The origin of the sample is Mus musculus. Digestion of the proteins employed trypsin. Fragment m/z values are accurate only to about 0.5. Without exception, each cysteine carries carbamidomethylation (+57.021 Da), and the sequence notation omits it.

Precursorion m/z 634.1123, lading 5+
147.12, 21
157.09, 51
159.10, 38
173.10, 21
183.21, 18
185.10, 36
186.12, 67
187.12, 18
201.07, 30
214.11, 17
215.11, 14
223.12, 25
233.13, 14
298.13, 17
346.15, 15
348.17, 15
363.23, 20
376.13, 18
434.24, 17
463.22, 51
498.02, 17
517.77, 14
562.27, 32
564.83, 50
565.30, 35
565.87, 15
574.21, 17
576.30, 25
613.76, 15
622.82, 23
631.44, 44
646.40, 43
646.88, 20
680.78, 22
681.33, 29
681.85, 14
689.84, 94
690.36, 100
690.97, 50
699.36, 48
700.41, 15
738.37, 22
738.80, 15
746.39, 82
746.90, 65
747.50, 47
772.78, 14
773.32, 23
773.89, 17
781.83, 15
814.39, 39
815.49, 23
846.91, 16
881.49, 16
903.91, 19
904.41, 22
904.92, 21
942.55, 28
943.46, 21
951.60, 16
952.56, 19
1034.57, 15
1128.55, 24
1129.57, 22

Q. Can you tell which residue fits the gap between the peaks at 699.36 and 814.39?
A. Gap: 115.03 | Match: aspartate (D) | Residue mass: 115.03

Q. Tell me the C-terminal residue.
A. K = lysine.

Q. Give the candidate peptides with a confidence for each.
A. SPYDIGKSADLNVDSIISYWKDHGAASEK
Conf.: 99%

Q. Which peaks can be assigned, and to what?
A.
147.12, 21 y1
157.09, 51 a2
159.10, 38 imm W
173.10, 21 unassigned
183.21, 18 unassigned
185.10, 36 b2
186.12, 67 unassigned
187.12, 18 unassigned
201.07, 30 unassigned
214.11, 17 unassigned
215.11, 14 unassigned
223.12, 25 unassigned
233.13, 14 unassigned
298.13, 17 unassigned
346.15, 15 y3-NH3
348.17, 15 b3
363.23, 20 y3
376.13, 18 unassigned
434.24, 17 y4
463.22, 51 b4
498.02, 17 unassigned
517.77, 14 b10²⁺
562.27, 32 y6
564.83, 50 y15³⁺ or y10²⁺
565.30, 35 unassigned
565.87, 15 unassigned
574.21, 17 b11²⁺
576.30, 25 b5
613.76, 15 unassigned
622.82, 23 unassigned
631.44, 44 b12²⁺
646.40, 43 y11²⁺
646.88, 20 unassigned
680.78, 22 unassigned
681.33, 29 y7-H2O or b13²⁺
681.85, 14 unassigned
689.84, 94 y12²⁺
690.36, 100 unassigned
690.97, 50 unassigned
699.36, 48 y7
700.41, 15 y7 iso1
738.37, 22 b14²⁺
738.80, 15 unassigned
746.39, 82 y13²⁺
746.90, 65 unassigned
747.50, 47 unassigned
772.78, 14 unassigned
773.32, 23 unassigned
773.89, 17 unassigned
781.83, 15 b15²⁺
814.39, 39 y8
815.49, 23 y8 iso1
846.91, 16 y15²⁺
881.49, 16 unassigned
903.91, 19 unassigned
904.41, 22 y16²⁺
904.92, 21 unassigned
942.55, 28 y9
943.46, 21 y9 iso1
951.60, 16 unassigned
952.56, 19 unassigned
1034.57, 15 b10
1128.55, 24 y10
1129.57, 22 unassigned

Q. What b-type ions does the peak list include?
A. b2, b3, b4, b5, b10, b11, b12, b14 and b15.

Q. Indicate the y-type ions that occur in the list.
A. y1, y3, y4, y6, y7, y8, y9, y10, y11, y12, y13, y15 and y16.

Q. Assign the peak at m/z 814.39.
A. The peak at m/z 814.39 is assigned to y8, which represents the last 8 residues (DHGAASEK), charge 1+.

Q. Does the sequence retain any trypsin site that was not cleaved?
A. After K7 and K21; 2 in total.